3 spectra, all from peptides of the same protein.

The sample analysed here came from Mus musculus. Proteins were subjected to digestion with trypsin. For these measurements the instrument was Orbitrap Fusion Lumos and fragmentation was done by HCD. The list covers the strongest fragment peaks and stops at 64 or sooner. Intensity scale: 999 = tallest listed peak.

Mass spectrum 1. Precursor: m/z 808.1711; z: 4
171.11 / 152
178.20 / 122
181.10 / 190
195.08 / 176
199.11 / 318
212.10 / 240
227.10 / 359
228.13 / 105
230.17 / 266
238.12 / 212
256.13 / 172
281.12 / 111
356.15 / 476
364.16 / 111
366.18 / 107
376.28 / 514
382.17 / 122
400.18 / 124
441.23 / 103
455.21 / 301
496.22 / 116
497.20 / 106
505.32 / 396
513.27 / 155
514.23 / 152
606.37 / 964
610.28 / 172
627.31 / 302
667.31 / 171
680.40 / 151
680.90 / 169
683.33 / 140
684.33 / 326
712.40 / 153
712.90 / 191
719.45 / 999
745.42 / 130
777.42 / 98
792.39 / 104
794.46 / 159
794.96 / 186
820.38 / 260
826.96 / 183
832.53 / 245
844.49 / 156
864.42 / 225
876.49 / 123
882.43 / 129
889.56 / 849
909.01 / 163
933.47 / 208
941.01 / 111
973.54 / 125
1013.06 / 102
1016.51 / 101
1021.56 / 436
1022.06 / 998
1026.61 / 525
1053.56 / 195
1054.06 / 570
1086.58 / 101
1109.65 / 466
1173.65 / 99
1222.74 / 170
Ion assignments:
mz,ion
376.28,y1 +K[TMT6plex]
505.32,y2 +E
606.37,y3 +T
719.45,y4 +L
832.53,y5 +I
889.56,y6 +G
1026.61,y7 +H
1173.65,y8 +M[Oxidation]
712.40,y10^2+ +HL
1053.56,y16^2+
212.10,b2 +NP
400.18,b4 +ST
514.23,b5 +N
627.31,b6 +L
684.33,b7 +G
882.43,b9 +PT
1109.65,y8-CH4SO
1222.74,y9-CH4SO
680.40,y10-CH4SO^2+
1021.56,y16-CH4SO^2+
195.08,b2-NH3
281.12,b3-H2O
382.17,b4-H2O
496.22,b5-H2O
497.20,b5-NH3
610.28,b6-NH3
667.31,b7-NH3
864.42,b9-H2O
171.11,int LG
181.10,int PT-H2O
199.11,int PT
227.10,int EP
228.13,int NL
238.12,int GPT-H2O
256.13,int GPT
356.15,int EPE
366.18,int VEH
441.23,int PTLE
455.21,int PEEV
513.27,int PSTNL
683.33,int PEEVVE
230.17,tag ion
680.90,y10-CH4SO^2+ iso1
712.90,y10^2+ iso1
1022.06,y16-CH4SO^2+ iso1
Match: NPSTNLGPTLEPEEVVEHLM[Oxidation]HGILTEK[TMT6plex]
Confidence in the match: 0.98

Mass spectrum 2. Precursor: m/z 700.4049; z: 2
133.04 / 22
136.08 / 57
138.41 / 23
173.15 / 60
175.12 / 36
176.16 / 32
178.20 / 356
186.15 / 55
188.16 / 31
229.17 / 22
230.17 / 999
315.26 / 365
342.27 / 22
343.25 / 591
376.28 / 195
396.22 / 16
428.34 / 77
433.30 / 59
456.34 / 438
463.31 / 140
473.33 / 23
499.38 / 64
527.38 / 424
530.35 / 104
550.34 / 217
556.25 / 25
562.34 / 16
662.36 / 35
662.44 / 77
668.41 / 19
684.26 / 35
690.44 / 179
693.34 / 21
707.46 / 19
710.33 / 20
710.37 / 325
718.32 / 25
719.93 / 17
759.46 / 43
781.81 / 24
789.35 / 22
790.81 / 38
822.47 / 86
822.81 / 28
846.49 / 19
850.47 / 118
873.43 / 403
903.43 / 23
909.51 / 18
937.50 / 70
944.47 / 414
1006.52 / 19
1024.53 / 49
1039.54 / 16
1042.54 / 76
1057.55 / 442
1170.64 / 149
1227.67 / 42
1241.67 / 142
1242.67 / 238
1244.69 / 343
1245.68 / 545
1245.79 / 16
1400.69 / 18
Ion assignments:
mz,ion
376.28,y1 +K[TMT6plex]
463.31,y2 +S
550.34,y3 +S
710.37,y4 +C[Carbamidomethyl]
873.43,y5 +Y
944.47,y6 +A
1057.55,y7 +L
343.25,b1 +[TMT6plex]-L
456.34,b2 +L
527.38,b3 +A
690.44,b4 +Y
850.47,b5 +C[Carbamidomethyl]
937.50,b6 +S
1024.53,b7 +S
693.34,y4-NH3
1039.54,y7-H2O
1006.52,b7-H2O
315.26,a1
428.34,a2
499.38,a3
662.44,a4
822.47,a5
909.51,a6
133.04,C(cam) immonium
136.08,Y immonium
230.17,tag ion
Match: [TMT6plex]-LLAYC[Carbamidomethyl]SSK[TMT6plex]
Confidence in the match: 0.99

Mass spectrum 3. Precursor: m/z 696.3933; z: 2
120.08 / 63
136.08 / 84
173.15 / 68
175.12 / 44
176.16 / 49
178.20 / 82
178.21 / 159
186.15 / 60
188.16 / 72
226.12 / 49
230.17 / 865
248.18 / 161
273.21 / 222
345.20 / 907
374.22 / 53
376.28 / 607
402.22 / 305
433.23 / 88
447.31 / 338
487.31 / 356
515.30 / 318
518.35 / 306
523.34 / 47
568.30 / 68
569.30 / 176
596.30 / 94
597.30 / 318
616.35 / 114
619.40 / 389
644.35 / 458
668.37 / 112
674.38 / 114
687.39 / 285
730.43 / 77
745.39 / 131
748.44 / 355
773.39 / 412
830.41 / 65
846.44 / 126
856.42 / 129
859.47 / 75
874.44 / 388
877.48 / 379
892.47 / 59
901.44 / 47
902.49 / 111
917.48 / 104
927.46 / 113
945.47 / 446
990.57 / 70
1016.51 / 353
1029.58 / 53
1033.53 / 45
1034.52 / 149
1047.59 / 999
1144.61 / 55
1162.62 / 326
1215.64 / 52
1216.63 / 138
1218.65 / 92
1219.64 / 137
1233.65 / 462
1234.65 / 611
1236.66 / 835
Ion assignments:
mz,ion
376.28,y1 +K[TMT6plex]
447.31,y2 +A
518.35,y3 +A
619.40,y4 +T
748.44,y5 +E
877.48,y6 +E
990.57,y7 +I
1047.59,y8 +G
345.20,b1 +[TMT6plex]-N[Deamidated]
402.22,b2 +G
515.30,b3 +I
644.35,b4 +E
773.39,b5 +E
874.44,b6 +T
945.47,b7 +A
1016.51,b8 +A
730.43,y5-H2O
859.47,y6-H2O
1029.58,y8-H2O
856.42,b6-H2O
927.46,b7-H2O
374.22,a2
487.31,a3
616.35,a4
745.39,a5
846.44,a6
917.48,a7
687.39,parent-H2O^2+
230.17,tag ion
Match: [TMT6plex]-N[Deamidated]GIEETAAK[TMT6plex]
Confidence in the match: 0.99

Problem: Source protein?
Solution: Estradiol 17-beta-dehydrogenase 11 (Hsd17b11, Q9EQ06).

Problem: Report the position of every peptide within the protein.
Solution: NGIEETAAK (71-79), LLAYCSSK (182-189), NPSTNLGPTLEPEEVVEHLMHGILTEK (228-254).

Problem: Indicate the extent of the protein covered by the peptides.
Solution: They account for 44 of the protein's 298 residues (15%).